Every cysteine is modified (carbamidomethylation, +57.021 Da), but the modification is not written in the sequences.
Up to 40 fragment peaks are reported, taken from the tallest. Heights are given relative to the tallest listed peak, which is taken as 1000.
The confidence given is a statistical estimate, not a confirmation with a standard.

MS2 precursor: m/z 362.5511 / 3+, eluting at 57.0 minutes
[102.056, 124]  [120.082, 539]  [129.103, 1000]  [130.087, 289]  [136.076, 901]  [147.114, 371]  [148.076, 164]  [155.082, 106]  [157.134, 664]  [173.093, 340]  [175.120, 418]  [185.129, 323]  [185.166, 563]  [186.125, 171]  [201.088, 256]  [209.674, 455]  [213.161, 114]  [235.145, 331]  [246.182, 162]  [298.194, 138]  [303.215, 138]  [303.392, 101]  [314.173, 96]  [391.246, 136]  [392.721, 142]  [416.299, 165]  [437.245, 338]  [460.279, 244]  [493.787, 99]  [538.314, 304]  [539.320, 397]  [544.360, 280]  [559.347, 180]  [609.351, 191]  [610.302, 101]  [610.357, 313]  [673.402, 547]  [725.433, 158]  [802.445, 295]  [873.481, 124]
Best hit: VLAEEQLKR
Confidence in the match: 99%
Competing matches: none in contention
Mods: none; Chemical formula: C47H84N14O15; Precursor error: +6.8 ppm; Backbone bonds with an ion: 8 of 8; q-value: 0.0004; Protein: GH08677p (nmd, Q9VL02); Protein positions: 53-61; Species: Drosophila melanogaster; Order not shown by the fragments: none
Assignments:
a_2 185.166
y_5 673.402
y_1 175.120
y_7²⁺ 437.245
y_6 802.445
y_4 544.360
y_3 416.299
y_6-H2O²⁺ 392.721
y_2 303.215
immonium E 102.056
y_7 873.481
b_2 213.161
y_8²⁺ 493.787
int. LAE 314.173

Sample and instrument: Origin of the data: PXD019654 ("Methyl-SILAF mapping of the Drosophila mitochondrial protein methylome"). The sample comes from Drosophila melanogaster. Digestion was done with trypsin. Ion dissociation was performed by HCD.